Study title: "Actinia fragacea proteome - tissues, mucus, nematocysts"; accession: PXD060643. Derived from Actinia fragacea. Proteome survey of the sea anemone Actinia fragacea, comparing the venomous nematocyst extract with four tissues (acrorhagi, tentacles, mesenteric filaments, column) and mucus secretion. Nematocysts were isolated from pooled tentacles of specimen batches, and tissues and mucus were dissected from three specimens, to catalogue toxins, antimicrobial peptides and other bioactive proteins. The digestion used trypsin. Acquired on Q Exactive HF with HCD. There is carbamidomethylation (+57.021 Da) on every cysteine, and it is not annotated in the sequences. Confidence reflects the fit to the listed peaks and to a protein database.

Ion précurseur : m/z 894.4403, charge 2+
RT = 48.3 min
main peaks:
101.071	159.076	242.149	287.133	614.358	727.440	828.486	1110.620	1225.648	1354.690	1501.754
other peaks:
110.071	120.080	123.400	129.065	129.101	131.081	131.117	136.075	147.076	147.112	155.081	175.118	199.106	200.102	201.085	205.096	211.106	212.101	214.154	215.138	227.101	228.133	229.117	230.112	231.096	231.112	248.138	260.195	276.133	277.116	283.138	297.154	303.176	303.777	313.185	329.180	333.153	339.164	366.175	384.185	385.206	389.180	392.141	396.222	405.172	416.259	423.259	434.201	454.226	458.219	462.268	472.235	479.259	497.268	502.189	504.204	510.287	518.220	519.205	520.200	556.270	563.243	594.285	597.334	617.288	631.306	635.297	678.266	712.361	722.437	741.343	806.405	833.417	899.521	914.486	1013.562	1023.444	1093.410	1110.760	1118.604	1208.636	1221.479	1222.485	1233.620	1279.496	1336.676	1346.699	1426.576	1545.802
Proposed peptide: SAQFEDPNATIPTLQR - high
Elemental formula: C77H122N22O27; Theoretical neutral mass: 1786.8850 Da; Intensity explained: 66%; Protein match: Sperm-associated antigen 8-like (LOC116306643, A0A6P8J3J4); Protein positions: 27-42; Observed mass: 1786.866 Da; Specificity: one end was not made by the enzyme
Ion assignments:
101.071: Q immonium
120.080: F immonium
131.081: a2
159.076: b2
175.118: y1
199.106: int. PT
200.102: int. AQ
212.101: int. PN
214.154: int. LQ-CO
215.138: int. TI
242.149: int. LQ
248.138: int. QF-CO
276.133: int. QF
277.116: int. FE
283.138: int. PNA
287.133: b3
303.176: y2
384.185: int. PNAT
392.141: int. FED
405.172: int. QFE
416.259: y3
434.201: b4
497.268: int. PNATI
520.200: int. QFED
563.243: b5
597.334: y5-NH3
614.358: y5
678.266: b6
727.440: y6
806.405: y14-H2O++
828.486: y7
899.521: y8
1013.562: y9
1110.620: y10
1225.648: y11
1336.676: y12-H2O
1354.690: y12
1501.754: y13